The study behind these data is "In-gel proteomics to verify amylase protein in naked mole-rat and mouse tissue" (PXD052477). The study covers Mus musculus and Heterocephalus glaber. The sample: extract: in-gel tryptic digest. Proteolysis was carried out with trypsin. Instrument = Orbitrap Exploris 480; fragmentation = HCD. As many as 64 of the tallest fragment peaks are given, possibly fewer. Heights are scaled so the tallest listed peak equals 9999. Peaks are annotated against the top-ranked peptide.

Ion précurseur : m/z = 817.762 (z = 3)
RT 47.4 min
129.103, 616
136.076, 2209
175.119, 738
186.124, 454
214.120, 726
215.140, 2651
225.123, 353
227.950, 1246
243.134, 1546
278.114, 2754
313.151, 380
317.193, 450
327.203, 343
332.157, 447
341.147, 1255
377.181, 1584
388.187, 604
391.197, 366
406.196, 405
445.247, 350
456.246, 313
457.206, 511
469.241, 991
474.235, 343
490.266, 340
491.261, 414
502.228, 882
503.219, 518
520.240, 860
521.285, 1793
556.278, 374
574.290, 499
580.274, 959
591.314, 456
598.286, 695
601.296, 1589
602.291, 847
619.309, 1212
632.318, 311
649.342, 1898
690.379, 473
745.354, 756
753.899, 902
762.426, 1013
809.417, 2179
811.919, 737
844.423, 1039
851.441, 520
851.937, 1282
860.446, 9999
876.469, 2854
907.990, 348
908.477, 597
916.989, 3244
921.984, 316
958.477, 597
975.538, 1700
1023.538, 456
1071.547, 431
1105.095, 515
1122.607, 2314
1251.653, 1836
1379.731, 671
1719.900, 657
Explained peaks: {"y1": 175.12, "y3": 317.19, "y5": 521.29, "y6": 649.34, "y7": 762.43, "y8": 876.47, "y9": 975.54, "y10": 1122.61, "y11": 1251.65, "y12": 1379.73, "y12 2+": 690.38, "y15 2+": 811.92, "y16": 1719.90, "y16 2+": 860.45, "y17 2+": 916.99, "y19 2+": 1023.54, "b2": 243.13, "b3": 406.20, "b4": 520.24, "b5": 619.31, "y6-NH3": 632.32, "y16-H2O 2+": 851.44, "y16-NH3 2+": 851.94, "y17-H2O 2+": 907.99, "y17-NH3 2+": 908.48, "b2-H2O": 225.12, "b3-H2O": 388.19, "b4-H2O": 502.23, "b4-NH3": 503.22, "b5-H2O": 601.30, "a2": 215.14, "a5": 591.31, "NV-CO internal": 186.12, "NV internal": 214.12, "YN internal": 278.11, "NVL internal": 327.20, "PGGE internal": 341.15, "YNV internal": 377.18, "LYN internal": 391.20, "PGGEK internal": 469.24, "LYNV internal": 490.27, "PGGEKE internal": 598.29, "immonium Y": 136.08}
Possible peptides:
  ELYNVLPGGEKEFVNLQGFAAR (0.99)
Modifications: none
Elemental formula: C112H171N29O33
Theoretical neutral mass: 2450.2594 Da
Matched intensity: 80%